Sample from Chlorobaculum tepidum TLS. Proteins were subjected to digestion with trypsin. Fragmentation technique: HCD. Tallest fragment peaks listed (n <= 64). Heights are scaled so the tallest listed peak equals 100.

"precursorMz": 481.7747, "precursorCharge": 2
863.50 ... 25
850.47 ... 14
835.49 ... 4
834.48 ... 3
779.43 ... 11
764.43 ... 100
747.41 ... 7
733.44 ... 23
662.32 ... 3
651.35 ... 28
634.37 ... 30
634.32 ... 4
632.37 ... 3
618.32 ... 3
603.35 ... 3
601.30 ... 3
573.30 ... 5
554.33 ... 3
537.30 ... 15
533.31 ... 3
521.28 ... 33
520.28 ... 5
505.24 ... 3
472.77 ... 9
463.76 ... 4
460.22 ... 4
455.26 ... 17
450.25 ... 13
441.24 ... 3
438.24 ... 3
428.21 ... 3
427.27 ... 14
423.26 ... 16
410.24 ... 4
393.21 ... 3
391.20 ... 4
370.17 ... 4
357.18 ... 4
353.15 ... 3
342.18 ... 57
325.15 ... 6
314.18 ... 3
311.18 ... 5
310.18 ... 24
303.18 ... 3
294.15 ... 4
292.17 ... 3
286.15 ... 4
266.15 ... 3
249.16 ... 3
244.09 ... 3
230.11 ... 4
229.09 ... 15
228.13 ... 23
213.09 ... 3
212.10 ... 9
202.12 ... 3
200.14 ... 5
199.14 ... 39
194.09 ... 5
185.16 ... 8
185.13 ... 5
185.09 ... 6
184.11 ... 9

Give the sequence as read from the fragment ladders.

The precursor appears at m/z 481.7747 with charge 2+; its neutral mass is 961.535 Da.

From the C-terminus, the y series, with water plus one proton (19.018) as its origin:
y2 303.18: +284.16 = a gap (could be Q + R, in either order)
y3 450.25: +147.07 = F
y4 521.28: +71.03 = A
y5 634.37: +113.09 = L/I
y6 733.44: +99.07 = V
y7 834.48: +101.04 = T
Subtracting the last y ion from MH+: 128.06 = Q

Putting the steps together: QTVLAF{284.16}. This is not a full sequence. Mass does not tell L from I, so L stands for either.

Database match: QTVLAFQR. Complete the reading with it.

QR accounts for the 284.16 gap (calc. 284.160).
Calculated mass 961.535 Da; observed 961.535 Da.

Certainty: 99%
Fragment matches:
a2: 202.12
b2-H2O: 212.10
b2-NH3: 213.09
b2: 230.11
y2-NH3: 286.15
y2: 303.18
b3-H2O: 311.18
y3: 450.25
prec-H2O++: 472.77
y4: 521.28
y5: 634.37
y6: 733.44
y7: 834.48
Likely interfering peptide: VVLNNLYK [z=2] - b2 199.14, y2 310.18, y3 423.26, y4 537.30, y5 651.35, y6 764.43, y7 863.50